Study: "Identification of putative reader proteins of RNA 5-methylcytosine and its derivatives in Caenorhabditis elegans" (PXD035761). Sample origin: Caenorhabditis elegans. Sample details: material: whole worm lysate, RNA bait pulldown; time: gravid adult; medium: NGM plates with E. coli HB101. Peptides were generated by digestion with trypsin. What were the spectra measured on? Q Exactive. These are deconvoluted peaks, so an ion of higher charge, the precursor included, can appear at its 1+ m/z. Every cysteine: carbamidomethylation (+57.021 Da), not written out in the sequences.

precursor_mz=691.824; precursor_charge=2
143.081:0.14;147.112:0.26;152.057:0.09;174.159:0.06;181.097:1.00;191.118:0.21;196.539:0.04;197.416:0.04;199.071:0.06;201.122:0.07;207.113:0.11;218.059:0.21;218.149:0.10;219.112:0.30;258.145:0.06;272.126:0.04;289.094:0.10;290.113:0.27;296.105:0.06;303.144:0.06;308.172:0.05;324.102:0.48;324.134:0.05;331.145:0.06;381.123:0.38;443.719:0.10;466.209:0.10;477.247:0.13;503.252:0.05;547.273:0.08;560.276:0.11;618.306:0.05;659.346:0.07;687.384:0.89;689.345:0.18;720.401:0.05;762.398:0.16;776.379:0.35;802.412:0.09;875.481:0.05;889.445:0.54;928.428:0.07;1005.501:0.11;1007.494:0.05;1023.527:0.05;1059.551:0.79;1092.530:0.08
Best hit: YCGISDPLCVAK, probability 99%
Intensity explained: 49%
Bonds covered: 8 of 11
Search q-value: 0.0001
Source protein: Regulator of nonsense transcripts 1 (smg-2, O76512)
Observed mass: 1381.633 Da
Order not shown by the fragments: Y1-C2, P7-L8, C9-V10
Assignments: y6 at 687.38, y10 at 1059.55, y8 at 889.45, b2 at 324.10, b3 at 381.12, y1 at 147.11, int(CG) at 218.06, y4 at 477.25, y2 at 218.15, y7 at 802.41, y2-NH3 at 201.12, int(GIS) at 258.15, int(CGI) at 331.15, a2 at 296.11